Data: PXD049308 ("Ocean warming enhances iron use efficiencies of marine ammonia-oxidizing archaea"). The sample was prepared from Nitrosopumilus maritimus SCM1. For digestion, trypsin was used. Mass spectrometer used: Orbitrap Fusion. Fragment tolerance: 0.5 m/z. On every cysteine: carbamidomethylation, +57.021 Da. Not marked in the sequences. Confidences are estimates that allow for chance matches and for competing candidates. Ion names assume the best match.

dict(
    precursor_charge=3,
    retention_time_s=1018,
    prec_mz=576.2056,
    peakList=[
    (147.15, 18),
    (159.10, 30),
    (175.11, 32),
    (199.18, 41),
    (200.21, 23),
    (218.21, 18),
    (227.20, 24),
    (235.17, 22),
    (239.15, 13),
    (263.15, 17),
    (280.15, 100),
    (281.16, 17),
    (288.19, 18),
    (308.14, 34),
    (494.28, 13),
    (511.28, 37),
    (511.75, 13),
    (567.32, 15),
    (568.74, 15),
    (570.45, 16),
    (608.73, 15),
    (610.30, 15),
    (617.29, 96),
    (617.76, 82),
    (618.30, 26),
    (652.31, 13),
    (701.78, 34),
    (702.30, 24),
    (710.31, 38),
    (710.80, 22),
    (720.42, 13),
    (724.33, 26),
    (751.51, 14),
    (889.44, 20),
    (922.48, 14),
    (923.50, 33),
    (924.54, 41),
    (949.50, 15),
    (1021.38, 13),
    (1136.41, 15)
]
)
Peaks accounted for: 175.11 = y1, 610.30 = y4, 724.33 = y5, 288.19 = y6 3+, 1021.38 = y7, 511.28 = y7 2+, 1136.41 = y8, 568.74 = y8 2+, 617.29 = y9 2+, 710.31 = y10 2+, 308.14 = b2, 494.28 = b3, 280.15 = a2, 570.45 = precursor-H2O 3+, 159.10 = immonium W
Best match: CFWPDCHNCCDR - 99%
Molecular formula: C69H95N23O22S4; Monoisotopic mass: 1725.5905 Da; Error: +2.6 ppm; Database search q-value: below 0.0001; From protein: Zinc/iron-chelating domain-containing protein (Nmar_0357, A9A469); Protein's organism: Nitrosopumilus maritimus; Precursor neutral mass: 1725.595 Da; Residues the ladder does not order: C1-F2, C9-D11